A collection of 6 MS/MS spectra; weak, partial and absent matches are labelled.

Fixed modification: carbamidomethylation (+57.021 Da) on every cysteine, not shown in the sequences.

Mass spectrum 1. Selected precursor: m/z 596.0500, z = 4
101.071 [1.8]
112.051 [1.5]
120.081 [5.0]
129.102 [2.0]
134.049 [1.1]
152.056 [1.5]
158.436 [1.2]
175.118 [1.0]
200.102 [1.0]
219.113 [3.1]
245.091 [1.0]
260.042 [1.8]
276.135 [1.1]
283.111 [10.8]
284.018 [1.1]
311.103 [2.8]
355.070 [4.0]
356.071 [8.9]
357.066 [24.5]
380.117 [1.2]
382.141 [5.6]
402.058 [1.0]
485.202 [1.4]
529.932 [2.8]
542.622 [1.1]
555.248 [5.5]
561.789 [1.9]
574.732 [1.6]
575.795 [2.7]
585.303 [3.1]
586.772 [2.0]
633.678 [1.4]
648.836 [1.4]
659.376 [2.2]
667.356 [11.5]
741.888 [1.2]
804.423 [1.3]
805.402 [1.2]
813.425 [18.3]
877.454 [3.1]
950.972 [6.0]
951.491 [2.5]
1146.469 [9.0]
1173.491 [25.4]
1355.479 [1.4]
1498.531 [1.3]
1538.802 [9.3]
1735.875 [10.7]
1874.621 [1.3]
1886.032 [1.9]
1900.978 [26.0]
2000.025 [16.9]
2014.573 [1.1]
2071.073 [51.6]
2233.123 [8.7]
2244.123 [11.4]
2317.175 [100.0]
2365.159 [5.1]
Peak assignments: 175.118 -> y1+; 648.836 -> y11++; 1538.802 -> y14+; 813.425 -> y15++; 542.622 -> y15+++; 877.454 -> y16++; 585.303 -> y16+++; 1900.978 -> y17+; 950.972 -> y17++; 2000.025 -> y18+; 667.356 -> y18+++; 2071.073 -> y19+; 311.103 -> b2+; 382.141 -> b3+; 575.795 -> y10-H2O++; 804.423 -> y15-H2O++; 1735.875 -> y16-H2O+; 283.111 -> a2+; 276.135 -> FQ internal; 101.071 -> Imm-Q; 120.081 -> Imm-F
Ranked matches:
- M[+15.9949]YAVFQSGGKQHRVSEGQTVR | 0.90
Precursor mass error: +0.1 ppm
Stretches of unproven order: M1-Y2, G8-K10, Q11-V20

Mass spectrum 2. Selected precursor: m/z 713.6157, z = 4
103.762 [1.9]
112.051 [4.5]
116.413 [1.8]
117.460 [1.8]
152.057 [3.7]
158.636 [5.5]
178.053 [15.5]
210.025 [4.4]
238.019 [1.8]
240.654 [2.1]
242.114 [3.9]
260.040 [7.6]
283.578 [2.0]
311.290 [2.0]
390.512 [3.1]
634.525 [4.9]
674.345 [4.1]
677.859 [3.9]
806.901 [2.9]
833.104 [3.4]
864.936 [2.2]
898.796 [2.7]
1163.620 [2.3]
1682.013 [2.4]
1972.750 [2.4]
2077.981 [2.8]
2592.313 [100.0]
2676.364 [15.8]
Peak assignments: 677.859 -> y12++; 806.901 -> y14++; 2592.313 -> y23+; 2676.364 -> y24-NH3+; 242.114 -> b3-H2O+
Ranked matches:
- ASTPAQRQQASLEEQNNDALSPAIRR | 0.60

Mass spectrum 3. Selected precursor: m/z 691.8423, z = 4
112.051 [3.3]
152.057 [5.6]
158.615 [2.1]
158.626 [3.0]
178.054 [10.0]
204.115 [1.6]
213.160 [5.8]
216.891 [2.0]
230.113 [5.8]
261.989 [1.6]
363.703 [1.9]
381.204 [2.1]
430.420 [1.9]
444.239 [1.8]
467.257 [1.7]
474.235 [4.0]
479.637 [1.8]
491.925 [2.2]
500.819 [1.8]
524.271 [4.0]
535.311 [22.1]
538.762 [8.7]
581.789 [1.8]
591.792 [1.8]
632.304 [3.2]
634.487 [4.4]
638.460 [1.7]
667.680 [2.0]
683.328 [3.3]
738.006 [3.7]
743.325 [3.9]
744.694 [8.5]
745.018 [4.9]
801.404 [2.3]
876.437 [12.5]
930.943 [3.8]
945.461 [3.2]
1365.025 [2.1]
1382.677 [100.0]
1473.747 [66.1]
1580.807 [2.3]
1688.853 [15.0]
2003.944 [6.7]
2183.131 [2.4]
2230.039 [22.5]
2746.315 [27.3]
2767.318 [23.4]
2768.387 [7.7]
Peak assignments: 524.271 -> y9++; 581.789 -> y10++; 632.304 -> y11++; 1473.747 -> y13+; 491.925 -> y13+++; 801.404 -> y14++; 1688.853 -> y15+; 2003.944 -> y18+; 2230.039 -> y20+; 535.311 -> b4+; 381.204 -> b6++; 876.437 -> b7+; 474.235 -> b8++; 538.762 -> b9++; 1382.677 -> precursor++
Ranked matches:
- QRLHPEDAESQPLTDDRCSVAALR | 0.90
Precursor mass error: +1.5 ppm
Stretches of unproven order: Q1-H4, P5-E6, P12-L13, D16-R24

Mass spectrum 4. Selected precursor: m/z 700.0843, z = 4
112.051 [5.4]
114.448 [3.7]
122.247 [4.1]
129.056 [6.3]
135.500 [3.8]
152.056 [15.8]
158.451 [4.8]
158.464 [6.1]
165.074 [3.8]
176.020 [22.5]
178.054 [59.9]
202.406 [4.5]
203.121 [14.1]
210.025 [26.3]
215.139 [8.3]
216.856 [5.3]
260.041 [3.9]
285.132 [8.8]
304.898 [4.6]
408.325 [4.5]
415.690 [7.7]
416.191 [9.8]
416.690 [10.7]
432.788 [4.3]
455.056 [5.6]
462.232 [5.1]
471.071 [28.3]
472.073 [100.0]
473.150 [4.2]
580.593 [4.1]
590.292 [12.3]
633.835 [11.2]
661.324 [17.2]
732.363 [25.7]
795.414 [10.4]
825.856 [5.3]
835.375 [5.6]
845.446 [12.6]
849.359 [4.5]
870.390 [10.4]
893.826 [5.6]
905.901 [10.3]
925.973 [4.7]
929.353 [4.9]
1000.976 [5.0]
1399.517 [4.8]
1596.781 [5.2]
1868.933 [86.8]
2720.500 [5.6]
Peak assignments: 462.232 -> y4+; 590.292 -> y5+; 661.324 -> y6+; 732.363 -> y7+; 845.446 -> y8+; 870.390 -> b16++; 905.901 -> b17++; 795.414 -> b7-H2O+; 825.856 -> b15-H2O++
Ranked matches:
- LAQMQQLSHQDDDSAAAAALAAQTGER | 0.90
Precursor mass error: -0.6 ppm
Stretches of unproven order: L1-A16, T24-R27

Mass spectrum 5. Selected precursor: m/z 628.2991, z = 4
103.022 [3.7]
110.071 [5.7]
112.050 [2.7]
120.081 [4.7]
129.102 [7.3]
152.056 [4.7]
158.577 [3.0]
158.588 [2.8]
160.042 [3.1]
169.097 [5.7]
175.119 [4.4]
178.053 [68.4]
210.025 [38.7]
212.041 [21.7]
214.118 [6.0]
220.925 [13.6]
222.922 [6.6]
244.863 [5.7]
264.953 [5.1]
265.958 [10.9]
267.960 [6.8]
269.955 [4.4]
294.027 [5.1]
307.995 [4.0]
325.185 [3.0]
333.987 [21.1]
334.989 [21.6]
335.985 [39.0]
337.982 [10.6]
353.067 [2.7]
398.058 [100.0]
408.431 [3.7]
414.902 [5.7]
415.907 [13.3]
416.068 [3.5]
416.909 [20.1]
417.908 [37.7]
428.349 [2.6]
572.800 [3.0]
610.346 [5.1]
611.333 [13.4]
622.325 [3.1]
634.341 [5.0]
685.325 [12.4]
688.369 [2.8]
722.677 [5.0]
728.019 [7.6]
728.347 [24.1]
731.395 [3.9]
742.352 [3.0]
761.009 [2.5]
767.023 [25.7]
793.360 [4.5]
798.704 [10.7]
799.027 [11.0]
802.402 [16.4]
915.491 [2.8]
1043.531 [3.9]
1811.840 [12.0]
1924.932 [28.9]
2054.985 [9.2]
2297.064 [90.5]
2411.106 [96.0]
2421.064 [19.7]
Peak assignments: 175.119 -> y1+; 1811.840 -> y15+; 1924.932 -> y16+; 685.325 -> y17+++; 728.019 -> y18+++; 2297.064 -> y19+; 2411.106 -> y20+; 214.118 -> b2+; 120.081 -> Imm-F
Ranked matches:
- VNDQEISRGQFENAFNSERNR | 0.90
Precursor mass error: -0.8 ppm
Stretches of unproven order: S7-N20

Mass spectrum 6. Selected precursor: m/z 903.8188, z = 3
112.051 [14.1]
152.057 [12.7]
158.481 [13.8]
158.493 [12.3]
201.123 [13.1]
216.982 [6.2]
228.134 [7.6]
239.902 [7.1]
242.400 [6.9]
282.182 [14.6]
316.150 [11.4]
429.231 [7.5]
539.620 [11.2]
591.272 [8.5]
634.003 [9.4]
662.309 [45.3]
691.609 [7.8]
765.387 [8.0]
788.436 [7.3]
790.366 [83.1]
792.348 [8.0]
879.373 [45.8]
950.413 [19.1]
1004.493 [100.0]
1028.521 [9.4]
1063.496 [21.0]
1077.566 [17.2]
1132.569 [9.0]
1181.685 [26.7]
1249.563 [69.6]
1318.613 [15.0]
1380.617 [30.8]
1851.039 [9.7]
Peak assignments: 591.272 -> y5+; 662.309 -> y6+; 790.366 -> y7+; 1004.493 -> y9+; 1318.613 -> y12+; 1077.566 -> y20++; 201.123 -> b2+; 1181.685 -> b11+; 282.182 -> b3-H2O+; 228.134 -> VQ internal
Ranked matches:
- VTVQQVLVKGEPIDAQTLQAEESAR | 0.90
Precursor mass error: +0.0 ppm
Stretches of unproven order: V1-T2, V3-Q5, V6-E11, P12-I13, D14-Q16, T17-L18, E21-R25

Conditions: Taxon: Escherichia coli. The peptides result from digestion with trypsin. Run on Q Exactive Plus. The peak lists were processed by MaxQuant, which moves fragments of known charge to their 1+ m/z.